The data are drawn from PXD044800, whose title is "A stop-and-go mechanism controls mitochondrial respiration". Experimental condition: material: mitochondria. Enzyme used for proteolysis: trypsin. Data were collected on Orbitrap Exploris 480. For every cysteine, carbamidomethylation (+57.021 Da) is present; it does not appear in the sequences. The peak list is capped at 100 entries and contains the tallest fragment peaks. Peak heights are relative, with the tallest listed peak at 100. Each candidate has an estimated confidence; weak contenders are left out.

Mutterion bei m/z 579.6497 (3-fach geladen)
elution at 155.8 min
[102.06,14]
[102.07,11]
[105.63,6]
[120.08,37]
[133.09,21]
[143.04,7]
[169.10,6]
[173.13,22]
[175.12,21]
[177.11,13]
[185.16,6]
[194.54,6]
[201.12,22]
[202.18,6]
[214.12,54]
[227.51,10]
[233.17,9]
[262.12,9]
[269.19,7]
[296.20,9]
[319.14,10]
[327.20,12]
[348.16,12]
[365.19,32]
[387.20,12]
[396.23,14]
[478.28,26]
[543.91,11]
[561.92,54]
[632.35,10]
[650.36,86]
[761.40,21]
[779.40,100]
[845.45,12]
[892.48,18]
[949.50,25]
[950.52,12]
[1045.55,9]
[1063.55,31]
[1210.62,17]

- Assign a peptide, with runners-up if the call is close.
  GGVLSLFNGLEATIW(+3.99)R
How sure: fairly confident, 90%

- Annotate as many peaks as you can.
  [(175.12, "y1+"), (365.19, "y2+"), (478.28, "y3+"), (650.36, "y5+"), (779.40, "y6+"), (892.48, "y7+"), (949.50, "y8+"), (1063.55, "y9+"), (1210.62, "y10+"), (214.12, "b3+"), (327.20, "b4+"), (845.45, "b9+"), (348.16, "y2-NH3+"), (632.35, "y5-H2O+"), (761.40, "y6-H2O+"), (1045.55, "y9-H2O+"), (396.23, "b5-H2O+"), (173.13, "LS-CO internal"), (201.12, "LS internal"), (262.12, "FN internal"), (319.14, "FNG internal"), (102.06, "imm E"), (120.08, "imm F")]